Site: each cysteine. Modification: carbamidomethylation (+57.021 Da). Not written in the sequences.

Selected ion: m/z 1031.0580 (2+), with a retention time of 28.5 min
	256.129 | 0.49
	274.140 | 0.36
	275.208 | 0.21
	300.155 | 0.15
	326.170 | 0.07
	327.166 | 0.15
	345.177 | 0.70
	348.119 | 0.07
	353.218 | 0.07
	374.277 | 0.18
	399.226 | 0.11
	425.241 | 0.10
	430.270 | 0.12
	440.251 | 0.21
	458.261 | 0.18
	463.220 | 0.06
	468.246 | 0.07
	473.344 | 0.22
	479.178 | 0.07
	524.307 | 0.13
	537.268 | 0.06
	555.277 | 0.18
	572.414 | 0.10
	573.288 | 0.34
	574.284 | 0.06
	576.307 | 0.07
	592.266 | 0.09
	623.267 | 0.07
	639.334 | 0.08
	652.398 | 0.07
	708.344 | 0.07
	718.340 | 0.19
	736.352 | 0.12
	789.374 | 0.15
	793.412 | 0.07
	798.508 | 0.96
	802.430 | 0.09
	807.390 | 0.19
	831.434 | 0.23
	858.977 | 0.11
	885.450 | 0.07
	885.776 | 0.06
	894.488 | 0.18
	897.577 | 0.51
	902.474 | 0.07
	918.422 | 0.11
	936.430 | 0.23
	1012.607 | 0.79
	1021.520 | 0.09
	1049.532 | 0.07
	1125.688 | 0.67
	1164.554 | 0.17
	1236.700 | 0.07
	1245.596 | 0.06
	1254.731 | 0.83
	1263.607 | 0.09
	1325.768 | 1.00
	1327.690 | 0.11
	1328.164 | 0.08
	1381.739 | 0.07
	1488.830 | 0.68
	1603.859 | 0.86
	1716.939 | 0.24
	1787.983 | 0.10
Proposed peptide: SSVALDYAEIDVPEVVVKK (prob. 99%)
Mods: none; Calculated monoisotopic mass: 2060.1041 Da; Precursor error: -1.3 ppm; Bonds covered: 14 of 18; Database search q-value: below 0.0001; From protein: B12-binding domain-containing protein (HNV28_02855, A0A7Y4IED2); Position in protein: 72-90; Neutral mass: 2060.101 Da; Stretches of unproven order: S1-V3, P13-E14
Peak annotations: y2 = 275.208; y3 = 374.277; y4 = 473.344; y5 = 572.414; y7 = 798.508; y8 = 897.577; y9 = 1012.607; y10 = 1125.688; y11 = 1254.731; y12 = 1325.768; y13 = 1488.830; y14 = 1603.859; y14^2 = 802.430; y15 = 1716.939; y15^2 = 858.977; y16 = 1787.983; y16^2 = 894.488; b3 = 274.140; b4 = 345.177; b5 = 458.261; b6 = 573.288; b7 = 736.352; b8 = 807.390; b9 = 936.430; b12 = 1263.607; b3-H2O = 256.129; b4-H2O = 327.166; b5-H2O = 440.251; b6-H2O = 555.277; b7-H2O = 718.340; b8-H2O = 789.374; b9-H2O = 918.422; b12-H2O = 1245.596; a5 = 430.270; ALD internal = 300.155; VPE internal = 326.170; VALD internal = 399.226; IDVP internal = 425.241; ALDY internal = 463.220; DYAE internal = 479.178; PEVVV internal = 524.307; PEVVVK internal = 652.398

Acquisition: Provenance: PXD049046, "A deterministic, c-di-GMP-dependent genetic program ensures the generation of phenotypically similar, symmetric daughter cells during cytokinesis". Taxonomy: Myxococcus xanthus. Enzyme used for proteolysis: trypsin. Run on Orbitrap Exploris 480, fragmented with HCD.